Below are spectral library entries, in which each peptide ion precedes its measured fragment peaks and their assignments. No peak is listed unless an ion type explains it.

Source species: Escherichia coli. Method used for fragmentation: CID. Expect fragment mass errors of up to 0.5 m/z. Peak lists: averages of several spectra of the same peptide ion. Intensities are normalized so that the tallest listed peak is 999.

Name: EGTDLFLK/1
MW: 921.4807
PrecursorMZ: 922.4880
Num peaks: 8
385.10 42 b4-H2O
498.10 88 b5-H2O
520.30 102 y4
521.30 11 y4 isotope
645.10 127 b6-H2O
663.30 30 b6
776.30 34 b7
904.40 999 precursor-H2O
P(correct): 99%